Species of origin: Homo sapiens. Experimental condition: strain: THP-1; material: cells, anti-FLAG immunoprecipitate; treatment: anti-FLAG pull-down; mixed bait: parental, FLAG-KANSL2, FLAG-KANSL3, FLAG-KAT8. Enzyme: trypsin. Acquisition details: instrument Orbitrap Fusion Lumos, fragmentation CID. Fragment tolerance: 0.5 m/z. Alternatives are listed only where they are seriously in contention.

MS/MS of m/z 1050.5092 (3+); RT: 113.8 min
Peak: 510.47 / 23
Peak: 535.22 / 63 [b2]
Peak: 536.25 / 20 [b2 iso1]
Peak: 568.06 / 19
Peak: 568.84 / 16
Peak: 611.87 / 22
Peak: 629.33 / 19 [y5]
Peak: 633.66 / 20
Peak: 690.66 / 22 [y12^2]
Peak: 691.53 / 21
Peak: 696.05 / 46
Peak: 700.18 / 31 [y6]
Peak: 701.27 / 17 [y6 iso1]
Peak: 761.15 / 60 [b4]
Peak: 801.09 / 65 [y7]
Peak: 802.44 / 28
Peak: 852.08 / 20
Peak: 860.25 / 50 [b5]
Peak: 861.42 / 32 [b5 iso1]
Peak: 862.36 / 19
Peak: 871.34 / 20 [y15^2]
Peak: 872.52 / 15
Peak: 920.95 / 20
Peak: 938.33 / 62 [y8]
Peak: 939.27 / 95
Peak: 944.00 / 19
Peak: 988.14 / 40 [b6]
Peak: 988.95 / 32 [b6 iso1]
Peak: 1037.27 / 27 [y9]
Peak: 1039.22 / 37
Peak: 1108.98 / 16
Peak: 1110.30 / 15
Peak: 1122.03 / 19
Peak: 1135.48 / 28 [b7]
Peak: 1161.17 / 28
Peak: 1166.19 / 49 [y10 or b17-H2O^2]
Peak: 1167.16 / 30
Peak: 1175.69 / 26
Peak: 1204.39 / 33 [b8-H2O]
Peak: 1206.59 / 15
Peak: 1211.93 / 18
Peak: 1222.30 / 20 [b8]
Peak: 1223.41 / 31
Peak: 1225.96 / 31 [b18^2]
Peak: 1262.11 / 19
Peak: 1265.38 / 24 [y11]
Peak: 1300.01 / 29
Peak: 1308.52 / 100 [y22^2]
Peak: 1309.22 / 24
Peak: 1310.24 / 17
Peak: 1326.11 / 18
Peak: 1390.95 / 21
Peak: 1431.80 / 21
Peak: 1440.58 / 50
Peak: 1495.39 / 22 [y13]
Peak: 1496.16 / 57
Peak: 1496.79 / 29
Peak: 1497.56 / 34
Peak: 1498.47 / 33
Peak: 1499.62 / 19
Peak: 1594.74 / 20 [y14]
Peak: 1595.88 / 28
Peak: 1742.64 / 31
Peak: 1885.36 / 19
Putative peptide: [TMTpro]-DDPEVQFSWFVDDVEVHTAQTQPR, almost certain
Modifications: a TMTpro tag on the N-terminus
Chemical formula: C134[13C]7H206N34[15N]2O46
Mass error: -0.2 ppm
Explained intensity: 45%
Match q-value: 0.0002
Neutral mass: 3148.506 Da